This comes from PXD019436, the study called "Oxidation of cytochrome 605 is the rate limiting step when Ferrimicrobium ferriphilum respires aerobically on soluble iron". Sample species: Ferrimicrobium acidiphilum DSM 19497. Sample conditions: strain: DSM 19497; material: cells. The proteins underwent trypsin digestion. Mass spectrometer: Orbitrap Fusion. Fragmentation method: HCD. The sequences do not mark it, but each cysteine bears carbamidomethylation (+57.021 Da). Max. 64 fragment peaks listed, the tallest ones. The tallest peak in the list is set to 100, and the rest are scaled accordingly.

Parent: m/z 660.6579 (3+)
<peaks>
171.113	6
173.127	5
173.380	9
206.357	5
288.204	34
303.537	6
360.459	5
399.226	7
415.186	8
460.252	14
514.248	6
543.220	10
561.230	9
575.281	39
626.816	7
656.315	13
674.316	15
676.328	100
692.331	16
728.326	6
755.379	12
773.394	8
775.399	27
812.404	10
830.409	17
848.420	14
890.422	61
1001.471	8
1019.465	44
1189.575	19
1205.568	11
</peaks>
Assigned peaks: y2 +IR = 288.204 | y4 +GD = 460.252 | y5 +D = 575.281 | y6 +T = 676.328 | y7 +V = 775.399 | y8 +D = 890.422 | y9 +E = 1019.465 | y11 +GL = 1189.575 | b7 = 692.331 | b9 +VG = 848.420 | b12 +LED = 1205.568 | b6-H2O = 561.230 | b7-H2O = 674.316 | b8-H2O = 773.394 | b9-H2O = 830.409 | internal GL = 171.113 | internal VGLE = 399.226 | internal GLED = 415.186
Suggested sequence: TTTGSMIVGLEDVTDGDIR (prob. 99%)
Mods: none | Molecular formula: C81H138N22O33S | Intensity explained: 81% | Bond coverage: 10 of 18 | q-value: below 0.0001 | Protein: Glutathione import ATP-binding protein GsiA (gsiA2, A0A0D8FYC1) | Position in protein: 398-416 | Organism: Ferrimicrobium acidiphilum | Stretches of unproven order: T1-I7, G16-D17, I18-R19